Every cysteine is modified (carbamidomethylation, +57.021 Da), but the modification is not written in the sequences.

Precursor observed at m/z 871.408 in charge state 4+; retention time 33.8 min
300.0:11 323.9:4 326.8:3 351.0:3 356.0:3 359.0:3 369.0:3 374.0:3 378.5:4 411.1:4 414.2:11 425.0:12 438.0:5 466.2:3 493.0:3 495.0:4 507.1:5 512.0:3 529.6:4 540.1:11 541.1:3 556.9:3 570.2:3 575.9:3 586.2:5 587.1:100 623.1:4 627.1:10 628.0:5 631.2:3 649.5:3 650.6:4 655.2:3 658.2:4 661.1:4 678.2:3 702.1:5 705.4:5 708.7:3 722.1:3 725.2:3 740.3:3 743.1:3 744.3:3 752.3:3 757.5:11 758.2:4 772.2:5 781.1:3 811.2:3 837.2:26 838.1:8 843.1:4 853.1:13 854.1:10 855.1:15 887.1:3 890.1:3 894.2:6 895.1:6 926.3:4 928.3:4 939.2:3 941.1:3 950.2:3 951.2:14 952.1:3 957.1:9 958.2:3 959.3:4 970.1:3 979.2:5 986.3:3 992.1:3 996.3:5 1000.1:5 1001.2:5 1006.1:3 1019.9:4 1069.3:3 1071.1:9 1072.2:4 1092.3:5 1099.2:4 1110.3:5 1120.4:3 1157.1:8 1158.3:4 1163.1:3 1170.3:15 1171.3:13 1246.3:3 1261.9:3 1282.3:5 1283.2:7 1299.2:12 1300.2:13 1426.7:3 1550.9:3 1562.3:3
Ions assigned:
425.0,y3 +SYR
540.1,y4 +D
627.1,y5 +S
837.2,y7 +PL
894.2,y8 +G
951.2,y9 +G
1092.3,y20 2+
1157.1,y21 2+ +E
300.0,b3 +SIV
414.2,b4 +N
957.1,b9
1071.1,b10 +N
1170.3,b11 +V
722.1,y6-H2O
512.0,b5-NH3
939.2,b9-H2O
541.1,y4 M+1
628.0,y5 M+1
838.1,y7 M+1
952.1,y9 M+1
958.2,b9 M+1
1072.2,b10 M+1
1171.3,b11 M+1
Hits:
* SIVNN(+0.98)GHSFNVEFDDSQDNAVLKGGPLSDSYR	fairly high
Molecular formula: C149H224N42O55 | Theoretical neutral mass: 3481.6022 Da | Cleavages seen: 12 of 31 | Order not shown by the fragments: S1-V3, N5-F9, F13-K23, P26-L27, S30-R32

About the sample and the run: Species: Mus musculus. Retinas lysed in 8 M urea/ammonium bicarbonate, reduced, alkylated, trypsin digested, C18 desalted; nanoLC (BioZen Peptide XB-C18) with positive ESI on LTQ Orbitrap Velos Pro, data-dependent CID MS/MS, label-free quantification. For digestion, trypsin was used. MS used: LTQ Orbitrap Velos. Fragment m/z values are accurate only to about 0.5.